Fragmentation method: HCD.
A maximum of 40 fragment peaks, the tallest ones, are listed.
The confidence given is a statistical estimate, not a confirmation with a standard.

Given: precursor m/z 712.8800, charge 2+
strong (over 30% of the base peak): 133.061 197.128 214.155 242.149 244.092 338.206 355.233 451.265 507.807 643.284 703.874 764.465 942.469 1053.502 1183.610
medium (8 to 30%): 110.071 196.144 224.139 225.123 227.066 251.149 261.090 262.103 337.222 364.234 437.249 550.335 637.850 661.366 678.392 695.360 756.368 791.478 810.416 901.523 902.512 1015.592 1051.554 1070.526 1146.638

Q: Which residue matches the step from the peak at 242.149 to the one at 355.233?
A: The interval measures 113.084 and matches leucine or isoleucine (L/I), residue mass 113.084.

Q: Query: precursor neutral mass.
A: 1423.745 Da, where the mass equals 2 times (m/z − 1.00728).

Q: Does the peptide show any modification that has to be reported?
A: The answer is no.

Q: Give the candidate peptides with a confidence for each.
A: QLLQSVLHLMEN - 0.99

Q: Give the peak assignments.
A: 110.071 -> imm. H, 133.061 -> y1, 214.155 -> a2, 224.139 -> b2-H2O, 225.123 -> b2-NH3, 242.149 -> b2, 244.092 -> y2-H2O, 251.149 -> internal LH, 261.090 -> internal ME, 262.103 -> y2, 337.222 -> b3-H2O, 338.206 -> b3-NH3, 355.233 -> b3, 364.234 -> internal LHL, 437.249 -> internal SVLH, 451.265 -> b8-H2O++, 507.807 -> b9-H2O++, 637.850 -> b11-H2O++, 643.284 -> y5, 703.874 -> parent-H2O++, 756.368 -> y6, 764.465 -> b7-H2O, 901.523 -> b8-H2O, 902.512 -> b8-NH3, 942.469 -> y8, 1015.592 -> b9-NH3, 1053.502 -> y9-NH3, 1070.526 -> y9, 1146.638 -> b10-NH3, 1183.610 -> y10

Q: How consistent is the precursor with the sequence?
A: That is an error of -2.7 ppm, since the calculated m/z is 712.8819.

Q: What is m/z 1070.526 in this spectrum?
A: The signal at m/z 1070.526 corresponds to y9, namely the last 9 residues (QSVLHLMEN), charge 1+.